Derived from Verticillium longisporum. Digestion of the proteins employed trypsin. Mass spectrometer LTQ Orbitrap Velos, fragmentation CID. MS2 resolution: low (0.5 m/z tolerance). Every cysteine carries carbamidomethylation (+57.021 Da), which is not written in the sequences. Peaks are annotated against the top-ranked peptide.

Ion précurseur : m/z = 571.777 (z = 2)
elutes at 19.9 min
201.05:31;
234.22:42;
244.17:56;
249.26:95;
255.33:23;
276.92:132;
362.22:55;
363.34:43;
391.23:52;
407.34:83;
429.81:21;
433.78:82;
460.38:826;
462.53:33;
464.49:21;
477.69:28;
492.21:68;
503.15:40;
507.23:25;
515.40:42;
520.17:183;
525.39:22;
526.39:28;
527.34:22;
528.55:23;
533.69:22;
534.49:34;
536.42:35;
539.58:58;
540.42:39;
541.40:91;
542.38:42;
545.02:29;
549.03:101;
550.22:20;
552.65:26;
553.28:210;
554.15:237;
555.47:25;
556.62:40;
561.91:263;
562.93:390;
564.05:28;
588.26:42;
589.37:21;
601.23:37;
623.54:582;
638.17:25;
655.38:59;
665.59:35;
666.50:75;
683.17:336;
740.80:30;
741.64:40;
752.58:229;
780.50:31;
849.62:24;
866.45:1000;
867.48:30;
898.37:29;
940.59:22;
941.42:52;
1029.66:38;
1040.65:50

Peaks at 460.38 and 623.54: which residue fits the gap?
Observed difference: 163.16. Matching residue: tyrosine (Y). Residue mass: 163.06.

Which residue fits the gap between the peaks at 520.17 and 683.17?
Gap 163.00: tyrosine (Y), residue mass 163.06.

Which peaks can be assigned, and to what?
249.26 [a2]; 276.92 [b2]; 391.23 [b3]; 433.78 [y7++]; 460.38 [y4]; 520.17 [b4]; 562.93 [precursor-H2O++]; 623.54 [y5]; 683.17 [b5]; 752.58 [y6]; 780.50 [b6]; 866.45 [y7]

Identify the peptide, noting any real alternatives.
* IYNEYPSTR (secure, 99%)

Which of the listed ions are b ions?
b2, b3, b4, b5 and b6.